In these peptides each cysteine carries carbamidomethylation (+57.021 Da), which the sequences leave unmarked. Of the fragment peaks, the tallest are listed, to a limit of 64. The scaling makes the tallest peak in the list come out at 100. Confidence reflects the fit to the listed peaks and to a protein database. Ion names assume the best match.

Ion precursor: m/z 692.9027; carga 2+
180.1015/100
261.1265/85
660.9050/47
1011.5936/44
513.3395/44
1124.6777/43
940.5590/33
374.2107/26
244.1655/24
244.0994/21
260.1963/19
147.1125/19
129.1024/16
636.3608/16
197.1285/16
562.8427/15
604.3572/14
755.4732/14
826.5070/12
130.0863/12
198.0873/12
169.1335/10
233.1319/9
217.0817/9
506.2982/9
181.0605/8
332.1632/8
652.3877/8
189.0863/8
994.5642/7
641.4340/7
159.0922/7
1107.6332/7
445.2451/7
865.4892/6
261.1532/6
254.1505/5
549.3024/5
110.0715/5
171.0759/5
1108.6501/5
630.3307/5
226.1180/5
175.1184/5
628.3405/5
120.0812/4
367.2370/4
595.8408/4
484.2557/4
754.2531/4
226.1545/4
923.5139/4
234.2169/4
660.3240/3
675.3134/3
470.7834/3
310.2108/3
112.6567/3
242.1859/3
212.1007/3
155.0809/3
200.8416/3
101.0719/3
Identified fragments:
y(1): 147.1125
y(2): 260.1963
y(5): 513.3395
y(6): 641.4340
y(7): 755.4732
y(8): 826.5070
y(9): 940.5590
y(9)^2+: 470.7834
y(10): 1011.5936
y(10)^2+: 506.2982
y(11): 1124.6777
y(11)^2+: 562.8427
y(12)^2+: 636.3608
b(2): 261.1265
b(3): 374.2107
b(4): 445.2451
b(6): 630.3307
y(1)-H2O: 129.1024
y(1)-NH3: 130.0863
y(2)-H2O: 242.1859
y(10)-NH3: 994.5642
y(12)-CH4SO^2+: 604.3572
b(2)-CH4SO: 197.1285
b(3)-CH4SO: 310.2108
a(2): 233.1319
parent-CH4SO^2+: 660.9050
PG internal: 155.0809
KP internal: 226.1545
PGV internal: 254.1505
M[Oxidation]IA internal: 332.1632
PGVL internal: 367.2370
Call: IM[Oxidation]IANANKPGVLK 0.99
PTMs: oxidation on M2; Molecular formula: C61H109N17O17S; Calculated monoisotopic mass: 1383.7908 Da; Mass error: +0.0 ppm; Backbone bonds with an ion: 10 of 12; From protein: Calmegin (CLGN, O14967); Protein positions: 448-460; Protein's organism: Homo sapiens; Stretches of unproven order: P9-V11

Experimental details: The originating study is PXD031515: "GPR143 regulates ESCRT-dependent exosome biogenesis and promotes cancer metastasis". This sample is of Homo sapiens origin. Mass spectrometer: Q Exactive.